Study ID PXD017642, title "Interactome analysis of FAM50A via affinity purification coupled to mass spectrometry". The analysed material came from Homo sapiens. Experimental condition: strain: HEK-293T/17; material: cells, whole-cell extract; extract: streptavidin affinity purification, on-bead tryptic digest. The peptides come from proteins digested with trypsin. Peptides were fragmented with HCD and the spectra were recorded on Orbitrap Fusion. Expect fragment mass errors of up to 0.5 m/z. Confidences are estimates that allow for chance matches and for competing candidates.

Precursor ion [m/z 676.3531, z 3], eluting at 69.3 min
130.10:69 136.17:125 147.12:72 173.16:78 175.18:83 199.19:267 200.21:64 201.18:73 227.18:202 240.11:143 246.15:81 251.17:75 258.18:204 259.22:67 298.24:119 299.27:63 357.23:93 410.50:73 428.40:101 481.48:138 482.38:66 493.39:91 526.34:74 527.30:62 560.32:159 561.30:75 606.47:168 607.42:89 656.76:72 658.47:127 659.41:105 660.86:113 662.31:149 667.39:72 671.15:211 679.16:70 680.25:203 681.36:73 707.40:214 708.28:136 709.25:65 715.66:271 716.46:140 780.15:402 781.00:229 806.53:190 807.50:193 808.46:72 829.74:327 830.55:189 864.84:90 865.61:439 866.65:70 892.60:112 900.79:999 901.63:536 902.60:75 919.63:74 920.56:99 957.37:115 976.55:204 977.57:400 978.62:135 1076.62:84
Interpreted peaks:
136.17	imm. Y
175.18	y1
199.19	a2
227.18	b2
298.24	b3
428.40	y3
526.34	y4-NH3
606.47	y10 2+
662.31	y5-H2O
680.25	y5 or y11 2+
715.66	y12 2+
780.15	y13 2+
829.74	y14 2+
864.84	y15 2+
900.79	y16 2+
957.37	y17 2+
Possible identities:
1. LLAAVEAFYSPPSHDRPR isolated at M+1, 0.35